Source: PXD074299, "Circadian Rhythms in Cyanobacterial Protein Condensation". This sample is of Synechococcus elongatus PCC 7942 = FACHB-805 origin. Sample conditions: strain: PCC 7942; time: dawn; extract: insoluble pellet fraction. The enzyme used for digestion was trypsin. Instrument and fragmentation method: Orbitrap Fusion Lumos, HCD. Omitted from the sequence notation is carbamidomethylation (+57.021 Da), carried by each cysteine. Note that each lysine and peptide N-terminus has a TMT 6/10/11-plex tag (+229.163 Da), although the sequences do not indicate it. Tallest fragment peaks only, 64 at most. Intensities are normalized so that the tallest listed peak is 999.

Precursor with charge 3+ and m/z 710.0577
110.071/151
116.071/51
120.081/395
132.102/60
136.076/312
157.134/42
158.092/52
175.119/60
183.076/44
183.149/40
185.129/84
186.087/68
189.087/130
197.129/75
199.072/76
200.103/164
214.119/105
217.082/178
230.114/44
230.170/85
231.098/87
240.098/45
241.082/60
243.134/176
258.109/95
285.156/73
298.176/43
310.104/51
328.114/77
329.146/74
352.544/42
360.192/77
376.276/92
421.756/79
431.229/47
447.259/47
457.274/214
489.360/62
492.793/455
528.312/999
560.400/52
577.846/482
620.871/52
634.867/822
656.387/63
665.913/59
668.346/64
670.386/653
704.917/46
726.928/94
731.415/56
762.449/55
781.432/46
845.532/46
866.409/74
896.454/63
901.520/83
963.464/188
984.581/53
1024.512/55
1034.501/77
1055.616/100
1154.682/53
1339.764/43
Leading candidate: RGGSAIAAAAVNAIAQESEL (prob. 0.99)
PTMs: only the fixed ones
Elemental formula: C87[13C]4H155N26[15N]O31
Bond coverage: 10 of 19
Protein match: Precorrin-8X methylmutase (Synpcc7942_1852, Q31M37)
Peak identities: y1 132.102, b7^2 421.756, b8^2 457.274, b9 984.581, b9^2 492.793, b10 1055.616, b10^2 528.312, b11 1154.682, b11^2 577.846, b12^2 634.867, b13 1339.764, b13^2 670.386, b14^2 726.928, b15^2 762.449, y2-H2O 243.134, int. AI-CO 157.134, int. NA-CO 158.092, int. AI 185.129, int. NA 186.087, int. ES-CO 189.087, int. ES-H2O 199.072, int. AQ 200.103, int. VN 214.119, int. ES 217.082, int. QE-CO 230.114, int. QE-H2O 240.098, int. QE 258.109, int. AVN 285.156, int. AQE 329.146, whole tag 230.170